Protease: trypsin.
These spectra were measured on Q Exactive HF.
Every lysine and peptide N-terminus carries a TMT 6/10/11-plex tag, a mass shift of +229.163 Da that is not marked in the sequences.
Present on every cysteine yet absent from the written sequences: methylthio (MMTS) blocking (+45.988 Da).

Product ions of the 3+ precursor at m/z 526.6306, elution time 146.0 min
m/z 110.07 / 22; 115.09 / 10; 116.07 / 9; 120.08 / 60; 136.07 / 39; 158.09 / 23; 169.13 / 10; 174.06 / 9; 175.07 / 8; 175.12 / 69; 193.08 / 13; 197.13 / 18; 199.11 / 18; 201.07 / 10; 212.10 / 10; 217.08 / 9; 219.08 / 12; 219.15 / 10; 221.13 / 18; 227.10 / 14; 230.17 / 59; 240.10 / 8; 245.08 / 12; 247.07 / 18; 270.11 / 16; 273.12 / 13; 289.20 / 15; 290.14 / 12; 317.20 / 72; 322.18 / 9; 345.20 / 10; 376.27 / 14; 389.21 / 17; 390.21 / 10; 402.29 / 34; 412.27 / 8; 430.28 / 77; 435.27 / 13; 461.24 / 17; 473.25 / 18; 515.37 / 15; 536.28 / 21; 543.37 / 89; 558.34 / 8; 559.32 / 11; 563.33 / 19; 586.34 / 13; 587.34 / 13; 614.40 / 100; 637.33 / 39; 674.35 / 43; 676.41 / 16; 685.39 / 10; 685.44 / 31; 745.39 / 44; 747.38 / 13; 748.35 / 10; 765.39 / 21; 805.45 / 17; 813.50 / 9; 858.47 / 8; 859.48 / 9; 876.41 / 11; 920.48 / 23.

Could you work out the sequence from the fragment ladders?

For the precursor at m/z 526.6306 in charge state 3+, the neutral mass is 1576.870 Da.

From the C-terminus, the y series, with water plus one proton (19.018) as its origin:
y1 175.12: +156.10 = R
y2 290.14: +115.02 = D
y3 389.21: +99.07 = V
y4 536.28: +147.07 = F
y5 637.33: +101.05 = T
y6 765.39: +128.06 = Q
Final y -> MH+: 812.49 = an unread stretch

b ions in order from the N-terminus, measured from a proton (1.007):
b1 317.20: +316.19 = S with the terminal +229.16
b2 430.28: +113.08 = L/I
b3 543.37: +113.09 = L/I
b4 614.40: +71.03 = A
b5 685.44: +71.04 = A
b6 813.50: +128.06 = Q

Assigned peptide SLLAAQQTFVDR, theoretical mass 1576.878 Da. The masses do not tell L from I, so that choice is not read from the ladders.

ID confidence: confident
Fragment ions:
120.08: imm F
158.09: y1-NH3
175.12: y1
230.17: intact tag
273.12: y2-NH3
289.20: a1
290.14: y2
317.20: b1
389.21: y3
402.29: a2
412.27: b2-H2O
430.28: b2
515.37: a3
536.28: y4
543.37: b3
614.40: b4
637.33: y5
685.44: b5
747.38: y6-H2O
748.35: y6-NH3
765.39: y6
813.50: b6
876.41: y7-NH3